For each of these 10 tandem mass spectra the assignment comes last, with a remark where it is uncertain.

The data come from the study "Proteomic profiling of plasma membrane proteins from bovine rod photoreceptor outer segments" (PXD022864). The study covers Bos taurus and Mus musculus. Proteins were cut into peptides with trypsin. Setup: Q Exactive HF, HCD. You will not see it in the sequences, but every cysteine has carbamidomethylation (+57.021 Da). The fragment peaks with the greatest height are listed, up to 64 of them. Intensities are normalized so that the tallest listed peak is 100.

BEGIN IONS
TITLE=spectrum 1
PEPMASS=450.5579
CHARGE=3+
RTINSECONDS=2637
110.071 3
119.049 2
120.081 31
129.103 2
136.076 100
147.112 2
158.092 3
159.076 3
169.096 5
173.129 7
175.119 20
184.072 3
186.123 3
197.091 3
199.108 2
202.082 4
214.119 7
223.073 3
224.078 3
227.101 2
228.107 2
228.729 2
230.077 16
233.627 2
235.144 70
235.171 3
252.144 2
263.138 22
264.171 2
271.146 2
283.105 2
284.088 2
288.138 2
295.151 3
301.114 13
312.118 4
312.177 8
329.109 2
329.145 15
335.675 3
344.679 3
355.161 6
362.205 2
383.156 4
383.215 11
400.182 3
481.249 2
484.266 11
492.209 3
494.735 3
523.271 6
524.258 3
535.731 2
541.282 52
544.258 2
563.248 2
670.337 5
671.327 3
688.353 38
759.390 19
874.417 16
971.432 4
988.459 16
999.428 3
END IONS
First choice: VYVNDAFGTAHR
Confidence: near certain
Identified fragments:
mz,ion
175.119,y1
312.177,y2
383.215,y3
484.266,y4
541.282,y5
271.146,y5^2
688.353,y6
344.679,y6^2
759.390,y7
874.417,y8
988.459,y9
494.735,y9^2
263.138,b2
362.205,b3
158.092,y1-NH3
295.151,y2-NH3
233.627,y4-H2O^2
523.271,y5-H2O
524.258,y5-NH3
670.337,y6-H2O
671.327,y6-NH3
335.675,y6-H2O^2
971.432,y9-NH3
235.144,a2
159.076,internal GT
186.123,internal VN-CO
202.082,internal ND-CO
214.119,internal VN
230.077,internal ND
301.114,internal NDA
329.145,internal VND
400.182,internal VNDA
492.209,internal YVND
110.071,immonium H
120.081,immonium F
136.076,immonium Y

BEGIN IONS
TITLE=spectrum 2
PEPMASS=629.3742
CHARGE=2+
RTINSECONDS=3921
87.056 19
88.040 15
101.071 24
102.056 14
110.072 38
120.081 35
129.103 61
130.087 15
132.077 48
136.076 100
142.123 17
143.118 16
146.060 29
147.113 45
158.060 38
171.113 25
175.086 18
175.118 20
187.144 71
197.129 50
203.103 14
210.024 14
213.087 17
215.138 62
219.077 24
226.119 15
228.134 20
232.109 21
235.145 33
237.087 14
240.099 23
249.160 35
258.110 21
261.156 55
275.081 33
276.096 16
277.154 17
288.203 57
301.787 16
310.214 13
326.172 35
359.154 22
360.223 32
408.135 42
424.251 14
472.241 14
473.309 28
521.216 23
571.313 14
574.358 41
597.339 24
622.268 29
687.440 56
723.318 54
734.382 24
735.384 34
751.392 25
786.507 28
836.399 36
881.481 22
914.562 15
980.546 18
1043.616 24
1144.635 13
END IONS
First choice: ITEQVLTLVNK
Confidence: near certain
Identified fragments:
mz,ion
147.113,y1
261.156,y2
360.223,y3
473.309,y4
574.358,y5
687.440,y6
786.507,y7
914.562,y8
1043.616,y9
215.138,b2
472.241,b4
571.313,b5
129.103,y1-H2O
130.087,y1-NH3
197.129,b2-H2O
326.172,b3-H2O
881.481,b8-NH3
187.144,a2
359.154,internal TEQ
87.056,immonium N
101.071,immonium Q
102.056,immonium E

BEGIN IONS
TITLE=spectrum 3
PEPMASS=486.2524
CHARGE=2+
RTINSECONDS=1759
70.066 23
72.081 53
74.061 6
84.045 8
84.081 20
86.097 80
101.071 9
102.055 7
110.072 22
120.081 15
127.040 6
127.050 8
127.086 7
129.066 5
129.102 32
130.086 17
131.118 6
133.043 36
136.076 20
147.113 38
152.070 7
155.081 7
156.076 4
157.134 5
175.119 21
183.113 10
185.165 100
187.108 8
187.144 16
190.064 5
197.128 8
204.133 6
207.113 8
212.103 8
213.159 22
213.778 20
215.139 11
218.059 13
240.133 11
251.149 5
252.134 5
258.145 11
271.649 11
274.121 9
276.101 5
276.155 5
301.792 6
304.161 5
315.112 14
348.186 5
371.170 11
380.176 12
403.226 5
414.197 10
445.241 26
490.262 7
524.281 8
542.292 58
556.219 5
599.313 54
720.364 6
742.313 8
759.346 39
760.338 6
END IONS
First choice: VLCGPPGSGK
Confidence: near certain
Identified fragments:
mz,ion
147.113,y1
204.133,y2
348.186,y4
445.241,y5
542.292,y6
271.649,y6^2
599.313,y7
759.346,y8
380.176,y8^2
213.159,b2
129.102,y1-H2O
130.086,y1-NH3
187.108,y2-NH3
524.281,y6-H2O
742.313,y8-NH3
371.170,y8-H2O^2
185.165,a2
127.086,internal GP-CO
155.081,internal GP
190.064,internal CG-CO
218.059,internal CG
252.134,internal GPP
274.121,internal LC
315.112,internal CGP
70.066,immonium P
72.081,immonium V
84.081,immonium K-NH3
86.097,immonium L/I
133.043,immonium C(cam)

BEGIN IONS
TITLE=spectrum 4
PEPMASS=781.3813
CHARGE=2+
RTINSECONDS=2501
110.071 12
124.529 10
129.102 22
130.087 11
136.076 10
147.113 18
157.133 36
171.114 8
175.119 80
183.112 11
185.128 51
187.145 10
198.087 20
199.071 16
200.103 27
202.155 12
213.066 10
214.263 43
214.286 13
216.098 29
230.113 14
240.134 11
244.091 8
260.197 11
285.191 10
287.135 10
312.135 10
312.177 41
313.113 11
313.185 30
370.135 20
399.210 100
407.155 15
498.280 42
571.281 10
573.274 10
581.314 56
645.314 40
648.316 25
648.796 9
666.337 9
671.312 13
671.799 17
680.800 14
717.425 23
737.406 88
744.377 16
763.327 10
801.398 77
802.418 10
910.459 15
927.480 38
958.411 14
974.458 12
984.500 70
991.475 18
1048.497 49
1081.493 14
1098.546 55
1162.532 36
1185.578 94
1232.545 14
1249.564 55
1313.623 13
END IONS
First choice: LAQSNGW[Trp->Kynurenin]GVM[Oxidation]VSHR
Confidence: very likely
Identified fragments:
mz,ion
175.119,y1
312.177,y2
399.210,y3
498.280,y4
645.314,y5
744.377,y6
801.398,y7
991.475,y8
1048.497,y9
1162.532,y10
1249.564,y11
185.128,b2
313.185,b3
571.281,b6
581.314,y5-CH4SO
737.406,y7-CH4SO
927.480,y8-CH4SO
974.458,y8-NH3
984.500,y9-CH4SO
1098.546,y10-CH4SO
1185.578,y11-CH4SO
1232.545,y11-NH3
1313.623,y12-CH4SO
680.800,y12-NH3^2
157.133,a2
285.191,a3
198.087,internal QS-H2O
200.103,internal AQ
216.098,internal QS
287.135,internal AQS
110.071,immonium H

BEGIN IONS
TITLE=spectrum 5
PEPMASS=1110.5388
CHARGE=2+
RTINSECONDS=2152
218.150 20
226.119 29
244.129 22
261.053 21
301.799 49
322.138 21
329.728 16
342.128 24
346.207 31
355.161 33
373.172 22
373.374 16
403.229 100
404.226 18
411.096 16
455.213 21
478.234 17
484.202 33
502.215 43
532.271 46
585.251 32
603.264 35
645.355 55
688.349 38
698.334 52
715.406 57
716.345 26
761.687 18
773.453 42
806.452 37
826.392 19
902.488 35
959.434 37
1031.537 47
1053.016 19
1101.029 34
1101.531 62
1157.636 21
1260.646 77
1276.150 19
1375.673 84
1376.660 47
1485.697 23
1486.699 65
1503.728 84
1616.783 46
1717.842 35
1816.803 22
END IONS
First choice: DKEETIQDTQEEKLEGGAAK via the M+1 peak
Confidence: near certain
Identified fragments:
mz,ion
218.150,y2
346.207,y4
403.229,y5
532.271,y6
645.355,y7
773.453,y8
902.488,y9
1031.537,y10
1260.646,y12
1375.673,y13
688.349,y13^2
1503.728,y14
1717.842,y16
244.129,b2
373.172,b3
502.215,b4
603.264,b5
716.345,b6
959.434,b8
1485.697,y14-H2O
1486.699,y14-NH3
226.119,b2-H2O
355.161,b3-H2O
484.202,b4-H2O
585.251,b5-H2O
698.334,b6-H2O
826.392,b7-H2O
1101.029,precursor-H2O^2
1101.531,precursor-NH3^2

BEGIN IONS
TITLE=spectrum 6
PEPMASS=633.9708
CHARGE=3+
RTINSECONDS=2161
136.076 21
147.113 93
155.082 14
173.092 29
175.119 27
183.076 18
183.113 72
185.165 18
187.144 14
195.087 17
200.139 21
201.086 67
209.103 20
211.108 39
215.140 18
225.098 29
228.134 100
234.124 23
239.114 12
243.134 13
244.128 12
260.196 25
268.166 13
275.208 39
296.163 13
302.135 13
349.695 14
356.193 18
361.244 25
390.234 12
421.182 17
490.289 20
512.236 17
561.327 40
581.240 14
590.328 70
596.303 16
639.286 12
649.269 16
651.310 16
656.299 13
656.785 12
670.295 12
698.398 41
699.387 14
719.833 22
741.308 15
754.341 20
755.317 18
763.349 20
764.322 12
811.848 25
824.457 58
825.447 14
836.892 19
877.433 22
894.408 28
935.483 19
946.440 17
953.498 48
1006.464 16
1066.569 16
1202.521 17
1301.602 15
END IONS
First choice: none found

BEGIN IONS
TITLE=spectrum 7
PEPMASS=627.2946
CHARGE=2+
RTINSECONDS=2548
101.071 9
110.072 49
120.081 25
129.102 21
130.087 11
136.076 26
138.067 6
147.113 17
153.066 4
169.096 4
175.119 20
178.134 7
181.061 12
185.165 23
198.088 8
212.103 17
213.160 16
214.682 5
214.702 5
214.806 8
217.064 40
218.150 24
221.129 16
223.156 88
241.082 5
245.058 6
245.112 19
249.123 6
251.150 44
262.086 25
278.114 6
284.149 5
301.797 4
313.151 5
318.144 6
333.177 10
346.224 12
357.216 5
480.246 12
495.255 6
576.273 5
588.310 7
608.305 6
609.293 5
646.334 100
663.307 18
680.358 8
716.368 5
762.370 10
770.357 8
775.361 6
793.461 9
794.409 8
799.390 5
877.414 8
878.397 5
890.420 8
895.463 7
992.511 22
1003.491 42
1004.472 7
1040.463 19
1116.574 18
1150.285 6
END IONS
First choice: M[Oxidation]NPTNTVFDAK
Confidence: near certain
Identified fragments:
mz,ion
147.113,y1
218.150,y2
333.177,y3
480.246,y4
680.358,y6
794.409,y7
895.463,y8
992.511,y9
262.086,b2
129.102,y1-H2O
130.087,y1-NH3
198.088,b2-CH4SO
245.058,b2-NH3
120.081,immonium F

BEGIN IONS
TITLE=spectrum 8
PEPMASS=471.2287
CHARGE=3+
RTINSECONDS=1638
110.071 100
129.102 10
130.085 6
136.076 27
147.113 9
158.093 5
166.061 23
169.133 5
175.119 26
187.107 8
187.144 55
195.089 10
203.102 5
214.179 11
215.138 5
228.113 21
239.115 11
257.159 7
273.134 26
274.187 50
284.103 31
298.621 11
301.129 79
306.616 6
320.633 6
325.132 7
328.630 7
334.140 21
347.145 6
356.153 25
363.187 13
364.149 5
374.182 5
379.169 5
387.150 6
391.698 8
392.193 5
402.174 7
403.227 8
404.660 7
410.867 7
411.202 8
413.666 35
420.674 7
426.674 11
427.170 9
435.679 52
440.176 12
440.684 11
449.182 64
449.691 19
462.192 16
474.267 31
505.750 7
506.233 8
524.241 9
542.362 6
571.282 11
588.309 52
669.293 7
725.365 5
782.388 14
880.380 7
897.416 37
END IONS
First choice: YHTIN[Deamidated]GHNAEVR
Confidence: near certain
Identified fragments:
mz,ion
175.119,y1
274.187,y2
403.227,y3
474.267,y4
588.309,y5
725.365,y6
363.187,y6^2
782.388,y7
391.698,y7^2
897.416,y8
505.750,y9^2
301.129,b2
402.174,b3
158.093,y1-NH3
257.159,y2-NH3
571.282,y5-NH3
880.380,y8-NH3
669.293,b6-H2O
273.134,a2
374.182,a3
187.144,internal TI-CO
195.089,internal GH
215.138,internal TI
239.115,internal HT
110.071,immonium H
136.076,immonium Y

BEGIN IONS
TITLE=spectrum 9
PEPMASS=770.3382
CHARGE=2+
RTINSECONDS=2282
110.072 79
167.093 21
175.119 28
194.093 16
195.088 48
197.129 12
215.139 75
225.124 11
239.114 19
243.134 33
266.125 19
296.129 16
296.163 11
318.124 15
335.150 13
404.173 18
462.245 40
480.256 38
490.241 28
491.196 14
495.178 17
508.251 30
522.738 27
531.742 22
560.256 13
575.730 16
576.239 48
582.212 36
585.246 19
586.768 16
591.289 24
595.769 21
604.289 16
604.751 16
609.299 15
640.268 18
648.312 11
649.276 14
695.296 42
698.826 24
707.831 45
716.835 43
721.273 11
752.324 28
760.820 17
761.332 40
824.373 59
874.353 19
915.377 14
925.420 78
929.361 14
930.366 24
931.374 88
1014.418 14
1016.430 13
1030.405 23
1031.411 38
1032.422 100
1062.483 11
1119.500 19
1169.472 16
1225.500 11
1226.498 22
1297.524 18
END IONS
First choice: not identified

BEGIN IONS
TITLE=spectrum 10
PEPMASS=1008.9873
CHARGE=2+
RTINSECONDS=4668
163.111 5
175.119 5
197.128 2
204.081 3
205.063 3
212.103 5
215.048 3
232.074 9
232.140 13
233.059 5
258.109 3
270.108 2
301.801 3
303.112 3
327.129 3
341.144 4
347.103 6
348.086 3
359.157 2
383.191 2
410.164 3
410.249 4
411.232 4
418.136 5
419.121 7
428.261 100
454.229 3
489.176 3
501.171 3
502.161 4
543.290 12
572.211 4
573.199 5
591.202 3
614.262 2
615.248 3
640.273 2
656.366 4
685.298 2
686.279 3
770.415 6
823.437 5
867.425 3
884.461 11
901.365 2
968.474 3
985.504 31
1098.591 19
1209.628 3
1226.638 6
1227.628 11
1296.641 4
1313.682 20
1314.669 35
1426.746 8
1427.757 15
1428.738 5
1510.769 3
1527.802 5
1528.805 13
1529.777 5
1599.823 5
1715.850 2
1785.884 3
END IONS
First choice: ACADATLSQ[Deamidated]ITNNIDPVGR
Confidence: near certain
Identified fragments:
mz,ion
175.119,y1
232.140,y2
428.261,y4
543.290,y5
656.366,y6
770.415,y7
884.461,y8
985.504,y9
1098.591,y10
1227.628,y11
1314.669,y12
1427.757,y13
1528.805,y14
1599.823,y15
1785.884,y17
232.074,b2
303.112,b3
418.136,b4
489.176,b5
410.249,y4-H2O
411.232,y4-NH3
867.425,y8-NH3
968.474,y9-NH3
1209.628,y11-H2O
1296.641,y12-H2O
1510.769,y14-H2O
572.211,b6-H2O
685.298,b7-H2O
901.365,b9-H2O
204.081,a2
197.128,internal PV
258.109,internal ADA
347.103,internal CAD
359.157,internal ADAT